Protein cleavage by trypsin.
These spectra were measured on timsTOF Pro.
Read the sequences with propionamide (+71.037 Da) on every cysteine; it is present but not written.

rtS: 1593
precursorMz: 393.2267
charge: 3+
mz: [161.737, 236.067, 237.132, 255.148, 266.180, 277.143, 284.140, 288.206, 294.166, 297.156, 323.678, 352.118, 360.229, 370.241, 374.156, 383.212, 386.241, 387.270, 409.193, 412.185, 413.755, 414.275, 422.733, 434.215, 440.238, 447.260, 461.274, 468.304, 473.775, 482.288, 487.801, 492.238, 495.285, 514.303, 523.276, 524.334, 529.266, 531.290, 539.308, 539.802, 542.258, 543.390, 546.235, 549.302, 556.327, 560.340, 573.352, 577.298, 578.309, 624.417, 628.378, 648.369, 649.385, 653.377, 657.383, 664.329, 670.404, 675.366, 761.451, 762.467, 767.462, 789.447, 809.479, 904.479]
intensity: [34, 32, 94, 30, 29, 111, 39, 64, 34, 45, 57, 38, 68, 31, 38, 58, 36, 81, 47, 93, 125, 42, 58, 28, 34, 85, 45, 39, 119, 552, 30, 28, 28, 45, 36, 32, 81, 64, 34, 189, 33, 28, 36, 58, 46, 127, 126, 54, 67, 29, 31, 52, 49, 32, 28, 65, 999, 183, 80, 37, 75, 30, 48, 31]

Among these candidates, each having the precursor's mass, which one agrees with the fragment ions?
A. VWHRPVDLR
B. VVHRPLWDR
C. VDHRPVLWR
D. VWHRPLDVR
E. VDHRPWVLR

E fits best. Matched fragment ions of the b and y series: 2 for A, 1 for B, 5 for C, 3 for D and 7 for E.

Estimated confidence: 99%
Interpreted peaks: 670.404 y5; 482.288 y7(2+); 539.802 y8(2+); 573.352 y4; 413.755 y6(2+); 473.775 y7-NH3(2+); 387.270 y3; 288.206 y2; 531.290 y8-NH3(2+); 383.212 int(PWV); 577.298 int(HRPW); 809.479 y6-NH3; 409.193 int(DHR); 556.327 y4-NH3; 284.140 int(PW); 440.238 int(RPW); 539.308 int(RPWV); 294.166 int(HR); 653.377 y5-NH3; 370.241 y3-NH3